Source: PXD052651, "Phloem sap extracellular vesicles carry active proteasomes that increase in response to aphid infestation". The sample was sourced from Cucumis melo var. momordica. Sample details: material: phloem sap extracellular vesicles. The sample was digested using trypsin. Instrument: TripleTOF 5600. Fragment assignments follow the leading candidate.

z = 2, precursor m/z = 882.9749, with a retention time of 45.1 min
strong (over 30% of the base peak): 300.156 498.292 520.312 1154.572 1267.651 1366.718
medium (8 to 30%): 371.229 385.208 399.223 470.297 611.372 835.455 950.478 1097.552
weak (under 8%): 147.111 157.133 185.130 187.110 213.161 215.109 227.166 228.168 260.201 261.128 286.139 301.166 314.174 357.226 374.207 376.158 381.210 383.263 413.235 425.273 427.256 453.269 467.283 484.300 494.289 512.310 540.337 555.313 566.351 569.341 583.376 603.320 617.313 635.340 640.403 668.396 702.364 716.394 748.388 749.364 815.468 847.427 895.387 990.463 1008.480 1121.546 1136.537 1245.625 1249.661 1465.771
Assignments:
* 147.111 = y1 +K
* 260.201 = y2 +L
* 520.312 = y4 +PY
* 635.340 = y5 +D
* 835.455 = y7 +SL
* 950.478 = y8 +D
* 1097.552 = y9 +F
* 1154.572 = y10 +G
* 1267.651 = y11 +L
* 1366.718 = y12 +V
* 1465.771 = y13 +V
* 185.130 = b2 +LA
* 300.156 = b3 +D
* 399.223 = b4 +V
* 498.292 = b5 +V
* 611.372 = b6 +L
* 668.396 = b7 +G
* 815.468 = b8 +F
* 1245.625 = b12
* 1249.661 = y11-H2O
* 381.210 = b4-H2O
* 157.133 = a2
* 371.229 = a4
* 470.297 = a5
* 583.376 = a6
* 640.403 = a7
* 286.139 = internal ADV
* 374.207 = internal PYL
* 385.208 = internal ADVV
* 427.256 = internal DVVL
ID: LADVVLGFDSLDPYLK
Reliability: high
Modifications: none | Theoretical neutral mass: 1763.9346 Da | Explained intensity: 88% | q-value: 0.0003 | Observed mass: 1763.935 Da | Order not shown by the fragments: L1-A2, S10-L11, P13-Y14